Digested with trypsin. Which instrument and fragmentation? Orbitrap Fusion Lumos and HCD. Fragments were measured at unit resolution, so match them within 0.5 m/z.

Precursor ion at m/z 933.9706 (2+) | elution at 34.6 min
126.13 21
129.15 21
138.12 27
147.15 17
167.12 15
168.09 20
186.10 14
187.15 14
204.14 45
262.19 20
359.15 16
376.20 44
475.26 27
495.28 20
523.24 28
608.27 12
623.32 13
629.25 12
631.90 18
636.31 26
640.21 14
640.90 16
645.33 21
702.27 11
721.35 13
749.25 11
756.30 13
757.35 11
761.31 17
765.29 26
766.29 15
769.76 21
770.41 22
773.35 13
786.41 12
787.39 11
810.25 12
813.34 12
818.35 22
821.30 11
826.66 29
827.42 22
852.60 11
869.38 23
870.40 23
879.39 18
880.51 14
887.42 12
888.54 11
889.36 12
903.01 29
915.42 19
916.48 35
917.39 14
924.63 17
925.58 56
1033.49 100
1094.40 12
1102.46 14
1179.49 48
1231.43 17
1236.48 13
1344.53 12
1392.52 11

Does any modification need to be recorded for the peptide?
Yes, it bears carbamidomethylation on H4.

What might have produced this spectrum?
TINH(cam)LENTNQGLVNDK
Match confidence: very likely

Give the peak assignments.
| m/z | ion |
|---|---|
| 147.15 | y(1) |
| 262.19 | y(2) |
| 376.20 | y(3) |
| 475.26 | y(4) |
| 645.33 | y(6) |
| 773.35 | y(7) |
| 887.42 | y(8) |
| 1102.46 | y(10) |
| 1231.43 | y(11) |
| 1344.53 | y(12) |
| 523.24 | b(4) |
| 636.31 | b(5) |
| 765.29 | b(6) |
| 879.39 | b(7) |
| 1094.40 | b(9) |
| 129.15 | y(1)-18 |
| 359.15 | y(3)-17 |
| 869.38 | y(8)-18 |
| 870.40 | y(8)-17 |
| 495.28 | a(4) |
| 608.27 | a(5) |
| 766.29 | b(6) 13C |

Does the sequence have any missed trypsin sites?
No, none.

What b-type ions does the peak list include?
b4, b5, b6, b7 and b9.

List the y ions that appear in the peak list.
y1, y2, y3, y4, y6, y7, y8, y10, y11 and y12.